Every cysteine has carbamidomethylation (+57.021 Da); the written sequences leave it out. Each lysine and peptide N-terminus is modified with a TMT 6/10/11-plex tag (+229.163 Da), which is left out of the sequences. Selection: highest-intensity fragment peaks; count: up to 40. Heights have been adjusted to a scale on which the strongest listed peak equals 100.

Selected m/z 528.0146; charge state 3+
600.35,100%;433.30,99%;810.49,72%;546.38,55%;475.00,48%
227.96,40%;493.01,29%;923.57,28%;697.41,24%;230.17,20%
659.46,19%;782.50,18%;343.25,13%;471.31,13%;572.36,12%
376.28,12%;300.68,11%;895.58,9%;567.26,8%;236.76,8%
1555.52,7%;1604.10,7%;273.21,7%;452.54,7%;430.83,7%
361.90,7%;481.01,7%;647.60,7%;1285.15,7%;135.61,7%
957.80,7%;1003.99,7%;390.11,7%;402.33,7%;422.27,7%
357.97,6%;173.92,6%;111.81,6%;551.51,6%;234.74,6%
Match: LQEPLLLLGK
Chance of being right: 0.99
Modifications: only the fixed ones
Calculated mass: 1581.0271 Da
Mass error: -3.2 ppm
Share of listed intensity explained: 64%
Bonds covered: 9 of 9
Protein match: Small ribosomal subunit protein uS9 (RpS16, Q9W237)
Residues: 53-62
Peak assignments:
b3: 600.35
y2: 433.30
b5: 810.49
y3: 546.38
b6: 923.57
b4: 697.41
whole tag: 230.17
y4: 659.46
a5: 782.50
b1: 343.25
b2: 471.31
a3: 572.36
y1: 376.28
a6: 895.58

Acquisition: The biological material was derived from Drosophila melanogaster. The sample: material: embryos; time: 18-24 h after egg laying; extract: anti-HA immunoprecipitation; mixed conditions: BRWD3-HA IP and Oregon-R control IP, 3 replicates each. Digestion of the proteins employed trypsin. MS2 spectra: HCD, acquired on Orbitrap Fusion.